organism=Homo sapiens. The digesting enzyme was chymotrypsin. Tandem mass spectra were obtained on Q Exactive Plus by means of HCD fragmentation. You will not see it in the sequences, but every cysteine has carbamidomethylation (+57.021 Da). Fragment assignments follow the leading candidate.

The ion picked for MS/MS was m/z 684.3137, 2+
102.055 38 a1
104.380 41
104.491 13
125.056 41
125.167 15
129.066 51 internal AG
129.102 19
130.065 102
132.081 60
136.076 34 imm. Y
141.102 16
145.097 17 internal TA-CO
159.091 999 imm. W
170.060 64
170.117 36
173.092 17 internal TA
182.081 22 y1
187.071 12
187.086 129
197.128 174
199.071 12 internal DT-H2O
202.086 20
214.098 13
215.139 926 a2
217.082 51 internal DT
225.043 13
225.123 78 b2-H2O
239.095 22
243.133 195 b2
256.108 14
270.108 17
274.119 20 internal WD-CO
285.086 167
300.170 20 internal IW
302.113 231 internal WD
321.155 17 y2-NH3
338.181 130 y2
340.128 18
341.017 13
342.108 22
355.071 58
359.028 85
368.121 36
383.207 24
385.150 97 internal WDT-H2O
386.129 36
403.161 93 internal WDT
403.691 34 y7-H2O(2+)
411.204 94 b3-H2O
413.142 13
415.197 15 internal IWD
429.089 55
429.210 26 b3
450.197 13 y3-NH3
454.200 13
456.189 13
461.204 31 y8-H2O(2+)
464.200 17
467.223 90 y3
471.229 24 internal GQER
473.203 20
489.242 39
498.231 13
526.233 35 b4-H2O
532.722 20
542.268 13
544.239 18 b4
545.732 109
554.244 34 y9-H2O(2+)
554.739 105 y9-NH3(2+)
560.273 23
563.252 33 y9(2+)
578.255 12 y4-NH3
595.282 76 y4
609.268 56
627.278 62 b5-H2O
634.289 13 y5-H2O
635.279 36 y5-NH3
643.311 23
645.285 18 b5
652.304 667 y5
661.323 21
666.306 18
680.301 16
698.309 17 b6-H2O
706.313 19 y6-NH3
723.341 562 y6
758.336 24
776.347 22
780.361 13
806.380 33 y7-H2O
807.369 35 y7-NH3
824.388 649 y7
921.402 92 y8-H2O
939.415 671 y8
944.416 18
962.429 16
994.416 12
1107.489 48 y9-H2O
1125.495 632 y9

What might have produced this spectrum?
1. EIWDTAGQERY (99%)

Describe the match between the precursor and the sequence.
Theory gives m/z 684.3149; the error is then -1.8 ppm.

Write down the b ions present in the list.
b2, b3, b4 and b5.